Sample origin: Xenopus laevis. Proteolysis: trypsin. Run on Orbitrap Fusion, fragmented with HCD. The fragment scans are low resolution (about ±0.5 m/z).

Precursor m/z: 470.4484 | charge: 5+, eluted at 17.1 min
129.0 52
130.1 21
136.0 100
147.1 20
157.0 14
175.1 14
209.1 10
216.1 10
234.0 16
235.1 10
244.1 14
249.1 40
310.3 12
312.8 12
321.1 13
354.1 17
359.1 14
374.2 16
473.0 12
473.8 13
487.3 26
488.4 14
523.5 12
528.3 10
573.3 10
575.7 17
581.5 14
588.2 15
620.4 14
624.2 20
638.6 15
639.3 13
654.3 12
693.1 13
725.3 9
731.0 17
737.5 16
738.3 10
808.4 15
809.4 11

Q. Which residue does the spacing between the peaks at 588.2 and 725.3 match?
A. The step is 137.1; histidine (H) has residue mass 137.1 and matches it.

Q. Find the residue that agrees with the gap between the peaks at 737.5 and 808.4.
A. Observed difference: 70.9. Matching residue: alanine (A). Residue mass: 71.0.

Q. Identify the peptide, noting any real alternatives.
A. KSGVTDHYALDDTHALHLARK (secure)

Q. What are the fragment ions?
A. 147.1 y1 | 374.2 y3 | 487.3 y4 | 244.1 y4++ | 624.2 y5 | 312.8 y5++ | 737.5 y6 | 808.4 y7 | 581.5 y10++ | 639.3 y11++ | 731.0 y13++ | 216.1 b2 | 588.2 b6 | 725.3 b7 | 129.0 y1-H2O | 354.1 b4-H2O | 136.0 imm(Y) | 738.3 y6 isotope

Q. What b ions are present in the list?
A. b2, b6 and b7.